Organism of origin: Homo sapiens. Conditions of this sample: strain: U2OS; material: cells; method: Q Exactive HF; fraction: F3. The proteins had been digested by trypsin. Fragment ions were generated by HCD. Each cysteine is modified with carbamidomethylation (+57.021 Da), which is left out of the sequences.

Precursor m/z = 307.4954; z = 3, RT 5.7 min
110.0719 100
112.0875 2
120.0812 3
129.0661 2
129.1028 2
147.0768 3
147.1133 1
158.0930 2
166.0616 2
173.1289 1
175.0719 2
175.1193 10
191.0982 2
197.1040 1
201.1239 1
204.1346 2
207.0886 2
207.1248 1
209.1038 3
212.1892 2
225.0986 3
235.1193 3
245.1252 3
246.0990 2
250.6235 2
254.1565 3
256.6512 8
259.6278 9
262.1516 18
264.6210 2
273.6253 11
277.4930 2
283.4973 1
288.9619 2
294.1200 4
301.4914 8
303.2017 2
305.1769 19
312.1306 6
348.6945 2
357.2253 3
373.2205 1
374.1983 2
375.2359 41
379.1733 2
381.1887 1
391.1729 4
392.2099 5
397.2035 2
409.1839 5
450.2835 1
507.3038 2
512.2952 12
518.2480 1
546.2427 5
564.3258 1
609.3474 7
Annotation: 110.0719 (Imm-H), 112.0875 (Imm-R-NH3), 147.0768 (int. SS-CO), 158.0930 (y1-NH3), 173.1289 (int. IS-CO), 175.0719 (int. SS), 175.1193 (y1), 197.1040 (a2), 201.1239 (int. IS), 207.0886 (b2-H2O), 207.1248 (int. PH-CO), 225.0986 (b2), 235.1193 (int. PH), 245.1252 (y2-NH3), 256.6512 (y4²⁺), 262.1516 (y2), 264.6210 (b5-H2O²⁺), 273.6253 (b5²⁺), 294.1200 (b3-H2O), 301.4914 (precursor-H2O³⁺), 305.1769 (y5²⁺), 312.1306 (b3), 348.6945 (y6²⁺), 357.2253 (y3-H2O), 375.2359 (y3), 381.1887 (a4), 391.1729 (b4-H2O), 392.2099 (y7²⁺), 409.1839 (b4), 512.2952 (y4), 518.2480 (a5), 546.2427 (b5), 609.3474 (y5)
Matches:
#1 HSSPHISR - 99%
Elemental formula: C38H61N15O12
Calculated mass: 919.4624 Da
Precursor error: +2.1 ppm
Share of listed intensity explained: 85%
Bonds covered: 7 of 7
From protein: Cyclin-T2 (CCNT2, O60583)
Species: Homo sapiens
Precursor neutral mass: 919.464 Da
Order taken from the database: none